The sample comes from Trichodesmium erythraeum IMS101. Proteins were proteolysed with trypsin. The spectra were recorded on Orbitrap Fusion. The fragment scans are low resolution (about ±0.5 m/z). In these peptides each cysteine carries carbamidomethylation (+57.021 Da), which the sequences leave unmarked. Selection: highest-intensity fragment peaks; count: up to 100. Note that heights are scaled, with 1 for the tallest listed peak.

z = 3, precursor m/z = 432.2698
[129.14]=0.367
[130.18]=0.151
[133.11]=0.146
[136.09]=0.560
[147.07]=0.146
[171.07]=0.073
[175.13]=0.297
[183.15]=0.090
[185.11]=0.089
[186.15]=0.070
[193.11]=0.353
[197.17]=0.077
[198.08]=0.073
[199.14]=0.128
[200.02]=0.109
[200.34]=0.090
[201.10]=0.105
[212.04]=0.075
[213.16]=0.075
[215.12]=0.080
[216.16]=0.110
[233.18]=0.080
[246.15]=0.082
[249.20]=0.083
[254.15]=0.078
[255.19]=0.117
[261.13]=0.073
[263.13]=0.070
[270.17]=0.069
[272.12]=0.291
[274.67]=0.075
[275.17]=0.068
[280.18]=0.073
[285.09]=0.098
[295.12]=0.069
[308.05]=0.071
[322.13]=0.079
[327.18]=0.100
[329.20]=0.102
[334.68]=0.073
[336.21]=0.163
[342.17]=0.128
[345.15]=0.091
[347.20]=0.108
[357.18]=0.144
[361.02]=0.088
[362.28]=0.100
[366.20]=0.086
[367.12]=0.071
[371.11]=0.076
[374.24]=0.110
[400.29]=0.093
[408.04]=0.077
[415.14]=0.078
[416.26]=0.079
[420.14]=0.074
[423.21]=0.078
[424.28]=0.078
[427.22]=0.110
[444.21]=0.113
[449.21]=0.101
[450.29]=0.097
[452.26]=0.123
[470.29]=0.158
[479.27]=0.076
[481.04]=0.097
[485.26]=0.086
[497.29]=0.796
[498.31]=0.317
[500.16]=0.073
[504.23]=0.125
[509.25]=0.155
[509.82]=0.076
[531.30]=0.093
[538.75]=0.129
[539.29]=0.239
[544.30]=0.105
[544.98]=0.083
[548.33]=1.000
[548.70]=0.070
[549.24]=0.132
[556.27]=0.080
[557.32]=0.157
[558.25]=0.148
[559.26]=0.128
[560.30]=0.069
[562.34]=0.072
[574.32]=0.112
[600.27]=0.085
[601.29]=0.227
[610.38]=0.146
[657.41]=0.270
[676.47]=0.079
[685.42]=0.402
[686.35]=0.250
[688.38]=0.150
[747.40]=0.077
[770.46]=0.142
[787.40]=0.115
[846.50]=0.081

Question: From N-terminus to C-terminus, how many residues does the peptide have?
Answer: 11 residues in total.

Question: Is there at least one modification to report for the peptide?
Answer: Negative.

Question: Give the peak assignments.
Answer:
129.14 → a1
136.09 → b2²⁺
175.13 → y1
254.15 → y2-H2O
270.17 → b2
272.12 → y2
329.20 → a3
357.18 → b3
400.29 → y3
452.26 → b4-H2O
470.29 → b4
479.27 → y4-H2O
497.29 → y4
498.31 → y4 M+1
539.29 → b5-H2O
557.32 → b5
610.38 → y5
685.42 → b6

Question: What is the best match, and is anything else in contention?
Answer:
  RLSISQIPKPR - 0.99

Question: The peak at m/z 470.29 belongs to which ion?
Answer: m/z 470.29 corresponds to b4, i.e. the first 4 residues (RLSI), charge 1+.

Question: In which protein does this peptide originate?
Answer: ATP-dependent Clp protease ATP-binding subunit ClpX (clpX, Q118P6), residues 75 to 85.